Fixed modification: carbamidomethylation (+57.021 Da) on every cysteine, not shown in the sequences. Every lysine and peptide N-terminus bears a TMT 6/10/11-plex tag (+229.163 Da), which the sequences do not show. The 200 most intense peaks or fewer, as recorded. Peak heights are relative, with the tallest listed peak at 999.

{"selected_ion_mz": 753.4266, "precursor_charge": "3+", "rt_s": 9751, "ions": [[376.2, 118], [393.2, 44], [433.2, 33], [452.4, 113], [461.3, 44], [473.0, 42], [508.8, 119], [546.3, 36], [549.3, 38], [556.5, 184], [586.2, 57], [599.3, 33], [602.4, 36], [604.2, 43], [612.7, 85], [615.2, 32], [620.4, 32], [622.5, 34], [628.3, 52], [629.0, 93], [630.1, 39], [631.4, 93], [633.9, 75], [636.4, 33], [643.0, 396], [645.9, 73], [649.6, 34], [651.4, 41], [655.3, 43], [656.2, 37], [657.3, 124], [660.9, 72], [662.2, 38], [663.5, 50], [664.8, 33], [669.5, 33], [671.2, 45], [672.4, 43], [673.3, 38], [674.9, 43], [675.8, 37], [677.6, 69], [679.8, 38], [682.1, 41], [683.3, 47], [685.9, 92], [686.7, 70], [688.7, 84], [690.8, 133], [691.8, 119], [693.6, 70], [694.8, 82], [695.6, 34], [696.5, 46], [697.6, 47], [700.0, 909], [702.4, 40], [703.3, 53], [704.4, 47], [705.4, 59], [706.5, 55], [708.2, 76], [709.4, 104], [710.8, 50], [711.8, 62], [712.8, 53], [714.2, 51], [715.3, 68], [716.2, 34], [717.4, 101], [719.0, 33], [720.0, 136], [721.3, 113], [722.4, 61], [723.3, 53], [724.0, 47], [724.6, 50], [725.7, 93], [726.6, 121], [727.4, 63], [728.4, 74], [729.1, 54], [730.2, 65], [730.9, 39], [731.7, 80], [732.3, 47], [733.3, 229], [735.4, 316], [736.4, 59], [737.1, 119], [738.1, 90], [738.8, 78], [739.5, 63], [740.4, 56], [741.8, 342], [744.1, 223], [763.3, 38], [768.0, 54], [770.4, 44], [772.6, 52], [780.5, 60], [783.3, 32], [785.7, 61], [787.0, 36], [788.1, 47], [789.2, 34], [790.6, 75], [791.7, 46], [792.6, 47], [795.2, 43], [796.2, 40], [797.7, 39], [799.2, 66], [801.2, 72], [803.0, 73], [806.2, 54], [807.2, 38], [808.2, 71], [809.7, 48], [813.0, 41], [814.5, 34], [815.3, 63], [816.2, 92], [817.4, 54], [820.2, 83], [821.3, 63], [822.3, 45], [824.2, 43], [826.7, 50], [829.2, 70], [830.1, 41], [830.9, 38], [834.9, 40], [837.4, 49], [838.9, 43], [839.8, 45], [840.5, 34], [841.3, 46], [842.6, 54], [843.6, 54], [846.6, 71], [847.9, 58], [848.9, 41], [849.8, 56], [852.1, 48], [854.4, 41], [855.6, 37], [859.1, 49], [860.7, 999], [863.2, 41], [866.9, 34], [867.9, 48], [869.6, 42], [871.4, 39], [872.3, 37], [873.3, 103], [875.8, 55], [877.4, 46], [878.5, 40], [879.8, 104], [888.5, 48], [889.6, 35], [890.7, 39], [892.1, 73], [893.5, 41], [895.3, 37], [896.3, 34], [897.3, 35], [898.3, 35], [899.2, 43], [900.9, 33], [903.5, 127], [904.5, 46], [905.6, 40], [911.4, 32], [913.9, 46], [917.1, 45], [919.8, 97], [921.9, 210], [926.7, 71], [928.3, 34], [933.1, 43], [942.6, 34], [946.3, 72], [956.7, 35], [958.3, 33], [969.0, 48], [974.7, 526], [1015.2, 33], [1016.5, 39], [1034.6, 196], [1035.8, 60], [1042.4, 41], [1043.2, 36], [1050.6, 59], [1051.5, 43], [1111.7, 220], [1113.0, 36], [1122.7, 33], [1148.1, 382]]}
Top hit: WGLAYTLLHNPTLQVFR
Conf.: 99%
PTMs: only the fixed ones
Chemical formula: C105[13C]4H165N26[15N]O25
Matched intensity: 26%
Backbone bonds with an ion: 6 of 16
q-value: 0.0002
Protein match: Receptor for retinol uptake STRA6 (STRA6, Q9BX79)
Protein positions: 639-655
Residues the ladder does not order: W1-Y5, T6-L7, P11-Q14, V15-R17
Assigned peaks: 860.7 -> y7; 974.7 -> y8; 1111.7 -> y9; 556.5 -> y9(2+); 720.0 -> y12(2+); 1034.6 -> b7; 1148.1 -> b8; 643.0 -> b9(2+); 700.0 -> b10(2+); 919.8 -> b14(2+); 1035.8 -> b7 iso1

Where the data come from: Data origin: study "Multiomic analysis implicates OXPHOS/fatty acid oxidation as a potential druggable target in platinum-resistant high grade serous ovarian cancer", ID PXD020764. The sample is from Homo sapiens. Experimental condition: material: cells; health: high grade serous ovarian cancer; extract: acetyl-lysine peptide enrichment (acetylome); multiplexed conditions: cell line pairs (platinum-sensitive and resistant), carboplatin 8 h, 24 h or vehicle, plus bridge channel. Proteins were digested with trypsin. Instrument: Orbitrap Fusion, CID. Fragment masses are of low resolution, good to about 0.5 m/z.